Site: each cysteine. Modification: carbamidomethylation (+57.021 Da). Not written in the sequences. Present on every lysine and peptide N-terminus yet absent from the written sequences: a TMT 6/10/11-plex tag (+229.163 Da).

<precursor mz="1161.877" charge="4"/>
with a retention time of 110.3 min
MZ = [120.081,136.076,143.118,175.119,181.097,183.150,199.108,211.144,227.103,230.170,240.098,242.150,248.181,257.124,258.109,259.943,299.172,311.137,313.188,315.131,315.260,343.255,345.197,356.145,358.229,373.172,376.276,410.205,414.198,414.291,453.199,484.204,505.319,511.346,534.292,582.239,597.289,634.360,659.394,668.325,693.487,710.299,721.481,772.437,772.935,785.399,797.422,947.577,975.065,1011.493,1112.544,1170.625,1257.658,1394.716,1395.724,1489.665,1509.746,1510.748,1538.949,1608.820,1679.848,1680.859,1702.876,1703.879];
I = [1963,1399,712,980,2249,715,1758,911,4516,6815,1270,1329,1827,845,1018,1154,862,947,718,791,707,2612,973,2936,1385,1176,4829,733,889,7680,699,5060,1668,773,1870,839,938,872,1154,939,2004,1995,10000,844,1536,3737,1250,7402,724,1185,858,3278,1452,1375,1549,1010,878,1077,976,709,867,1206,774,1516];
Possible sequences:
1) LAPPLPEPEEQLALQQAVQEGVITAIAVDHSPYLYEEK	0.90
Chemical formula: C206[13C]8H337N47[15N]2O65; Cleavages seen: 15 of 37; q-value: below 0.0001; Organism: Synechococcus elongatus; Precursor neutral mass: 4643.479 Da
Fragment ions: immonium Y 136.076, intact tag 230.170, internal QAV 299.172, internal QLA 313.188, internal QEG 315.131, a1+ 315.260, b1+ 343.255, internal EPE 356.145, y1+ 376.276, internal VQEG 414.198, b2+ 414.291, internal PEPE 453.199, internal PEEQ 484.204, y2+ 505.319, b3+ 511.346, internal PPLPE 534.292, internal PEPEE 582.239, internal PEEQL 597.289, y3+ 634.360, internal PEEQLA 668.325, a5+ 693.487, internal PEPEEQ 710.299, b5+ 721.481, y4+ 797.422, b7+ 947.577, y7+ 1170.625, y8+ 1257.658, y9+ 1394.716, y9+ isotope 1395.724, y10+ 1509.746, y10+ isotope 1510.748, y11+ 1608.820, y12+ 1679.848, y12+ isotope 1680.859

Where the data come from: Source organism: Synechococcus elongatus PCC 7942 = FACHB-805. Sample details: strain: PCC 7942. The peptides result from digestion with trypsin. Spectrometer: Q Exactive HF.